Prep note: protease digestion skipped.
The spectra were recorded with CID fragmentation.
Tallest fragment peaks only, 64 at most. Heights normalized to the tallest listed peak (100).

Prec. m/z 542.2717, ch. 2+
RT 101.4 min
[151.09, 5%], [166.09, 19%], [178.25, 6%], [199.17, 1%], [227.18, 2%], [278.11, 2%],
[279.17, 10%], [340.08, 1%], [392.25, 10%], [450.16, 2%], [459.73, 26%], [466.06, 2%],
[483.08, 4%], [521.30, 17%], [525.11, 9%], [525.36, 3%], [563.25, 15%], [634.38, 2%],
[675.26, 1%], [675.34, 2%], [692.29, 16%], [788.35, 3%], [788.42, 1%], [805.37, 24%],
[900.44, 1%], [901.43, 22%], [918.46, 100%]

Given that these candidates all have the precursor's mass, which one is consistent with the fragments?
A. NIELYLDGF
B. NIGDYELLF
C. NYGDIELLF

NYGDIELLF, choice C.

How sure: high, 99%
Annotated peaks: 166.09 = y1 | 227.18 = internal-LL | 278.11 = b2 | 279.17 = y2 | 392.25 = y3 | 450.16 = b4 | 521.30 = y4 | 563.25 = b5 | 634.38 = y5 | 675.26 = b6-NH3 | 692.29 = b6 | 788.35 = b7-NH3 | 788.42 = y7-H2O | 805.37 = b7 | 900.44 = b8-H2O | 901.43 = b8-NH3 | 918.46 = b8